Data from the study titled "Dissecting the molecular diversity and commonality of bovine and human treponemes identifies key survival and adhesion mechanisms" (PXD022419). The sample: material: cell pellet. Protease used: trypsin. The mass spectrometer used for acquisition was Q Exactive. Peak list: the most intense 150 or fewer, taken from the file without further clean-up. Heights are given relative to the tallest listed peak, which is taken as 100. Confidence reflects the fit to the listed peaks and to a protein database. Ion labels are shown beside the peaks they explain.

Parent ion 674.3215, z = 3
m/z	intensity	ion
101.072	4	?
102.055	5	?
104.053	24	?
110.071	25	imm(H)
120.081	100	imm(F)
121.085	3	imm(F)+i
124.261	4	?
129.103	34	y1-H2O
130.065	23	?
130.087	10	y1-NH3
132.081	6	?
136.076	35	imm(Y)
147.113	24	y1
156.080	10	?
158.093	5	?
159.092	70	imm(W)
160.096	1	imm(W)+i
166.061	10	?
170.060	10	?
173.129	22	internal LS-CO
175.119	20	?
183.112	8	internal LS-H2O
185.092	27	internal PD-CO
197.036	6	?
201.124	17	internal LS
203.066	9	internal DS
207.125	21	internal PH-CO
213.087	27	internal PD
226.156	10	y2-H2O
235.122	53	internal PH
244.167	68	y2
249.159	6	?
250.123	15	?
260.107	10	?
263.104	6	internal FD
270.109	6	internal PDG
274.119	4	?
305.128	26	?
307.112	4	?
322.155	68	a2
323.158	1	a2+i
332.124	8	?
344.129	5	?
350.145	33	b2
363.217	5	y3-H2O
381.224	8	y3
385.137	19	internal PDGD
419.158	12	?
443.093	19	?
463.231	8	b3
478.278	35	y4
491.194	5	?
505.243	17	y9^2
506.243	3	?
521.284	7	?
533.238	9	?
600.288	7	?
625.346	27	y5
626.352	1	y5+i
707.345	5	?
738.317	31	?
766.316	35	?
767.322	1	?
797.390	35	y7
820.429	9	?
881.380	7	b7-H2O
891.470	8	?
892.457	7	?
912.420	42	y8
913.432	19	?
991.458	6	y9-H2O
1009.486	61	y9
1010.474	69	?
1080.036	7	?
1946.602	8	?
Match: WYLSFDSIPDGDFPHPK (prob. 99%)
Modified residues: none; Error: +3.0 ppm; Matched intensity: 67%; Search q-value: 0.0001; Residues whose order the peaks leave open: W1-Y2, S4-I8, G11-D12